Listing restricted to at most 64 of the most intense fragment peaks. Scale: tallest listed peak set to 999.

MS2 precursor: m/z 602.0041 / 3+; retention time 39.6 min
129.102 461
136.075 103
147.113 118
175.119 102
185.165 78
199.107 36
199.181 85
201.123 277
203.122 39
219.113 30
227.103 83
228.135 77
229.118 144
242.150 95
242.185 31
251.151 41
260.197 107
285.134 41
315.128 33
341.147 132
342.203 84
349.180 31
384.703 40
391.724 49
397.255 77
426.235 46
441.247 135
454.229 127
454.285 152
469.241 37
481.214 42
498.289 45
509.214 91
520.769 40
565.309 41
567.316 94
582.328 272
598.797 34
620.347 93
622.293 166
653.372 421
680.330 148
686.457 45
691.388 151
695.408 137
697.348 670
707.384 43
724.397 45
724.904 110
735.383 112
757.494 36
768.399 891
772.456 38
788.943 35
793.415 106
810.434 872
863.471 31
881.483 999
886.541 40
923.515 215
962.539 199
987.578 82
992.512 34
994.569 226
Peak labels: y1-H2O at 129.102 | y1 at 147.113 | int. PE-CO at 199.107 | a2 at 201.123 | int. PE at 227.103 | int. NI at 228.135 | b2 at 229.118 | y2-H2O at 242.185 | int. HL at 251.151 | y2 at 260.197 | int. DAQ at 315.128 | int. PEN at 341.147 | int. LLD at 342.203 | b6^2+ at 349.180 | y7^2+ at 384.703 | y3 at 397.255 | y8^2+ at 441.247 | int. PENI at 454.229 | int. KPEN at 469.241 | b10-H2O^2+ at 567.316 | y6 at 653.372 | b6-NH3 at 680.330 | b6 at 697.348 | y13^2+ at 724.397 | y7 at 768.399 | b7-NH3 at 793.415 | b7 at 810.434 | y8-H2O at 863.471 | y8 at 881.483 | b8 at 923.515 | y9 at 994.569
Best hit: DLKPENILLDAQGHLK, almost certain, 99%
Modifications: none
Monoisotopic mass: 1802.9890 Da
Explained intensity: 71%
Cleavages seen: 10 of 15
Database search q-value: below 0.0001
Source protein: Ribosomal protein S6 kinase (NEZAVI_LOCUS12544, A0A9P0HLX4)
Measured neutral mass: 1802.990 Da
Residues the ladder does not order: D1-L2, P4-N6, A11-G13

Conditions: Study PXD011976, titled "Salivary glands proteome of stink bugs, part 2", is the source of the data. The biological material was derived from Nezara viridula. Digestion was done with trypsin. The data come from Q Exactive Plus.